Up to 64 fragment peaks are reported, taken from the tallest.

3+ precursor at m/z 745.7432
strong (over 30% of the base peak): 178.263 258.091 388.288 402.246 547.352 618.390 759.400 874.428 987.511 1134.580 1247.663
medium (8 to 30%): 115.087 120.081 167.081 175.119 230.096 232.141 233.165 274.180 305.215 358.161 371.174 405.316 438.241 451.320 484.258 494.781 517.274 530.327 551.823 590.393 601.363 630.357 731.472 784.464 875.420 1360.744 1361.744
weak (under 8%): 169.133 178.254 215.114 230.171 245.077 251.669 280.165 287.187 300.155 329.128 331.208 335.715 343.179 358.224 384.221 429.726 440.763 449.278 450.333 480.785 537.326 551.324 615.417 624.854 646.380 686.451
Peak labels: 175.119 = y1, 232.141 = y2, 331.208 = y3, 402.246 = y4, 517.274 = y5, 630.357 = y6, 759.400 = y7, 874.428 = y8, 987.511 = y9, 1134.580 = y10, 1247.663 = y11, 1360.744 = y12, 547.352 = b2, 274.180 = b2^2, 618.390 = b3, 358.224 = b4^2, 438.241 = b5^2, 494.781 = b6^2, 551.324 = b7^2, 624.854 = b8^2, 215.114 = y2-NH3, 530.327 = b2-NH3, 601.363 = b3-NH3, 429.726 = b5-NH3^2, 405.316 = a1, 590.393 = a3, 230.096 = int PC[Carbamidomethyl]-CO, 245.077 = int DE, 258.091 = int PC[Carbamidomethyl], 300.155 = int IDA, 329.128 = int APC[Carbamidomethyl], 358.161 = int IDE, 371.174 = int PC[Carbamidomethyl]I, 484.258 = int PC[Carbamidomethyl]IL, 120.081 = imm. F, 305.215 = intact tag, 1361.744 = y12+i
Leading candidate: [TMTpro]-KNAPC[Carbamidomethyl]ILFIDEIDAVGR (0.70) / K[TMTpro]NAPC[Carbamidomethyl]ILFIDEIDAVGR (0.25)
Localization is not certain.
Protein match: Mitochondrial inner membrane m-AAA protease component AFG3L2 (Afg3l2, Q8JZQ2)
Protein positions: 397-413
Taxon: Mus musculus
Observed mass: 2234.208 Da

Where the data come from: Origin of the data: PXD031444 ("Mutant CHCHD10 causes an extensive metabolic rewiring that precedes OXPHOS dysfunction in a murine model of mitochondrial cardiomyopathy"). organism=Mus musculus. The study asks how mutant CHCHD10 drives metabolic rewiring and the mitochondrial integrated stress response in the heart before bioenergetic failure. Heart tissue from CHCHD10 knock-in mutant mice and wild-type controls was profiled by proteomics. Proteolysis was carried out with trypsin. MS2 spectra: HCD, acquired on Orbitrap Fusion Lumos.